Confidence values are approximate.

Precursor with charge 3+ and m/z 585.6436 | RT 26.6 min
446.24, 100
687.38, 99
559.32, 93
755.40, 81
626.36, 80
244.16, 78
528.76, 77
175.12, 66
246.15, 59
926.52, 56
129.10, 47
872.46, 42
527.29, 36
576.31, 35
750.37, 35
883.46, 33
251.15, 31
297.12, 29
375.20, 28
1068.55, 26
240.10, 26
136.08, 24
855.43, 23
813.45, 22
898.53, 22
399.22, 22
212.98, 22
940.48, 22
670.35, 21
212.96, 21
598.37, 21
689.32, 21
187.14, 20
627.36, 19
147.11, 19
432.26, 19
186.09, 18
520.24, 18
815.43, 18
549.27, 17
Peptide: LREQVEQGQQLAEAR
How sure: high, 99%
Close rivals: n/a
PTMs: none
Calculated monoisotopic mass: 1753.9071 Da
Precursor mass error: +1.1 ppm
Share of listed intensity explained: 57%
Cleavages seen: 11 of 14
Source protein: FYVE and coiled-coil domain autophagy adaptor 1 (FYCO1, A0AAA9SH98)
Organism: Bos taurus
Precursor neutral mass: 1753.909 Da
Annotated peaks:
175.12	y1
186.09	int QG
246.15	y2
375.20	y3
399.22	y7-H2O++
446.24	y4
527.29	b4
559.32	y5
598.37	a5
626.36	b5
670.35	y6-NH3
687.38	y6
755.40	b6
815.43	y7
855.43	y8-NH3
872.46	y8
883.46	b7
940.48	b8
1068.55	b9

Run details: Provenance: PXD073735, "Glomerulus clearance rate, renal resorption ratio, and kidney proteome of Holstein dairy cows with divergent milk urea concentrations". Biological source: Bos taurus. Conditions of this sample: strain: German Holstein; material: kidney cortex and medulla; medium: total mixed ration, 15% crude protein. Proteolytic enzyme: trypsin. Spectra were acquired on Q Exactive HF.